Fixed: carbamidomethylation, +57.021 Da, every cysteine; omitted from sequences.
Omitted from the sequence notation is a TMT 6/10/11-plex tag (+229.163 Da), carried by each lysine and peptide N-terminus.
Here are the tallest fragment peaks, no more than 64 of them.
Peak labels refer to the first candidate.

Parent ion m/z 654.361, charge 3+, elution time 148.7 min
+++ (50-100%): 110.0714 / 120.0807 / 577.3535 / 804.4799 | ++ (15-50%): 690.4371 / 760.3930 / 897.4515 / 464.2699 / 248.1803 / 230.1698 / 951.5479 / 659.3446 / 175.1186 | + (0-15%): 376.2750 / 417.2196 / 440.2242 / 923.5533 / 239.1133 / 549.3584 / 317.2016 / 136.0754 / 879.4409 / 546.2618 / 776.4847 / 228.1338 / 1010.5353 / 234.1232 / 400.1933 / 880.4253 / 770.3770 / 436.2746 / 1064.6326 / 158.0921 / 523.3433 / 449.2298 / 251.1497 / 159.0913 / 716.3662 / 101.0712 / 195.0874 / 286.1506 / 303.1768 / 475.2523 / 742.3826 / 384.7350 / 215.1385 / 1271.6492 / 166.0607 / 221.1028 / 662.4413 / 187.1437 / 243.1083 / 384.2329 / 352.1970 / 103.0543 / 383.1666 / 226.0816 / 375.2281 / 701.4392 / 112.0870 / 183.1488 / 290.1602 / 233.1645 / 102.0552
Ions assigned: y_1 +R = 175.1186 | y_2 +Q = 303.1768 | y_3 +N = 417.2196 | y_4 +E = 546.2618 | y_5 +L = 659.3446 | y_6 +T = 760.3930 | y_7 +H = 897.4515 | y_7++ = 449.2298 | y_8 +I = 1010.5353 | y_10 +NF = 1271.6492 | b_1 +S = 317.2016 | b_2 +F = 464.2699 | b_3 +L = 577.3535 | b_4 +I = 690.4371 | b_5 +N = 804.4799 | b_6 +F = 951.5479 | b_7 +I = 1064.6326 | y_1-NH3 = 158.0921 | y_2-NH3 = 286.1506 | y_3-NH3 = 400.1933 | y_6-H2O = 742.3826 | y_7-H2O = 879.4409 | y_7-NH3 = 880.4253 | y_7-H2O++ = 440.2242 | a_2 = 436.2746 | a_3 = 549.3584 | a_4 = 662.4413 | a_5 = 776.4847 | a_6 = 923.5533 | int. TL-CO = 187.1437 | int. TL = 215.1385 | int. HT-H2O = 221.1028 | int. IN = 228.1338 | int. HT = 239.1133 | int. NQ = 243.1083 | int. IH = 251.1497 | int. IHT = 352.1970 | Q immonium = 101.0712 | E immonium = 102.0552 | H immonium = 110.0714 | R-NH3 immonium = 112.0870 | F immonium = 120.0807 | intact tag = 230.1698
Leading candidate: SFLINFIHTLENQR
How sure: 90%
Mods: only the fixed ones; Calculated mass: 1960.0733 Da; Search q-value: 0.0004; Measured neutral mass: 1960.061 Da; Order taken from the database: none

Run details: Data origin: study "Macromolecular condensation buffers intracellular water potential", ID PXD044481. Sample species: Mus musculus. The digesting enzyme was trypsin. Peptides were fragmented with HCD and the spectra were recorded on Q Exactive.